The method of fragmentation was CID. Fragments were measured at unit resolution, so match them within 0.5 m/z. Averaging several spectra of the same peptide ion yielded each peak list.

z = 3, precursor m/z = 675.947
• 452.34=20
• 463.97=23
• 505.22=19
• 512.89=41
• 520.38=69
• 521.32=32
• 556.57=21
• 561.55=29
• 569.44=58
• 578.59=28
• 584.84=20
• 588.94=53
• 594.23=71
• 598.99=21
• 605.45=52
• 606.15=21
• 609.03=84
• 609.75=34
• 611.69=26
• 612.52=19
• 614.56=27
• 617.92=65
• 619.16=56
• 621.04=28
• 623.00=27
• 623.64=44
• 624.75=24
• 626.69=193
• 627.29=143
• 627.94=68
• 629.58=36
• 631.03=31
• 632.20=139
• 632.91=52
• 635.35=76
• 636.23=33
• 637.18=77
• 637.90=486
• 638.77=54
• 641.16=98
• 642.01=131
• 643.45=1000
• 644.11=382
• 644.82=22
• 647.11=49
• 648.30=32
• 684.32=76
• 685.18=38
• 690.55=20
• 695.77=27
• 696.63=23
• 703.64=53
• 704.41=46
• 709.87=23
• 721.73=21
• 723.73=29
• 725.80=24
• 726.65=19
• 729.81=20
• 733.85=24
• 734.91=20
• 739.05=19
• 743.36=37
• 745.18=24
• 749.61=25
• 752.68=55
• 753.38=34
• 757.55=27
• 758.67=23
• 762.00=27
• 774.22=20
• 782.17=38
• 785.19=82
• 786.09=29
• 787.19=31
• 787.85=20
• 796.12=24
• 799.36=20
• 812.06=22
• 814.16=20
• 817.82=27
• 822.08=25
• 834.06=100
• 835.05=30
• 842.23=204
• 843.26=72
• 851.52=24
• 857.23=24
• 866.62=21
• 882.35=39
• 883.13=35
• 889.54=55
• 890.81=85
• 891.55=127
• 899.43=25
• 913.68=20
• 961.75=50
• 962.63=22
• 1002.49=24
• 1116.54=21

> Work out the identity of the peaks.
626.69 (y9^2), 834.06 (y12^2 +YHN), 890.81 (y13^2 +N), 637.90 (y14^3 +M), 1002.49 (b8), 1116.54 (b9 +N), 785.19 (y12-H3PO4^2), 842.23 (y13-H3PO4^2), 632.20 (a5 or y14-H2O^3), 643.45 (p-H3PO4^3)

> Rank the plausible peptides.
1) NMNYHNDINKYS(ph)NYR - 99%

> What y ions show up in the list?
y9, y12, y13 and y14.